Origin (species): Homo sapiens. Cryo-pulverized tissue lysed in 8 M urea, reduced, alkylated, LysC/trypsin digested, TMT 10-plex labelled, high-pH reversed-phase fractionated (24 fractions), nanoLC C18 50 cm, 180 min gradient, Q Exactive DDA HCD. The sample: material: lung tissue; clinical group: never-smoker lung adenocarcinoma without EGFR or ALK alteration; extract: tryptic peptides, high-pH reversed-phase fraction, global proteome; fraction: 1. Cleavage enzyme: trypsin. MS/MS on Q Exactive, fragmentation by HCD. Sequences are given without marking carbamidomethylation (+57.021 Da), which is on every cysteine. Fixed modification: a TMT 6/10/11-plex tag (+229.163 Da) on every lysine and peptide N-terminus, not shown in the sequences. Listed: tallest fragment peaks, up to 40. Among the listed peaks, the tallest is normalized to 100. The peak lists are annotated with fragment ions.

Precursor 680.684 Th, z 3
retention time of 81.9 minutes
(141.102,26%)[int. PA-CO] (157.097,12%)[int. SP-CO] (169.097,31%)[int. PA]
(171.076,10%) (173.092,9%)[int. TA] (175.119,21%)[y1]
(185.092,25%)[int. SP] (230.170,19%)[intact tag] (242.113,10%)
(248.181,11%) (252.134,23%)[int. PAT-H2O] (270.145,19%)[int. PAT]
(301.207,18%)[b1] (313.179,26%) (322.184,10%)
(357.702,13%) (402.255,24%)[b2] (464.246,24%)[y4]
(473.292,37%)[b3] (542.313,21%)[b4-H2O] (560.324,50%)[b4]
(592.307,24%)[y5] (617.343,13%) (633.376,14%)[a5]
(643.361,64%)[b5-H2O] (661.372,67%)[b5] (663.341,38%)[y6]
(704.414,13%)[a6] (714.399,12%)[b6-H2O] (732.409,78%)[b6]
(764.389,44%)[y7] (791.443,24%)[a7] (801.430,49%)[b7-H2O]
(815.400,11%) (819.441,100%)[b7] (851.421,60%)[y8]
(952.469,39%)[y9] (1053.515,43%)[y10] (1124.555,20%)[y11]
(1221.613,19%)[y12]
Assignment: ATASTASPATTSTAQSTTR
Match probability: 99%
Mods: only the fixed ones
Molecular formula: C79[13C]4H143N24[15N]O34
Monoisotopic mass: 2039.0334 Da
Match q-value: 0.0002
From protein: Mucin-6 (MUC6, Q6W4X9)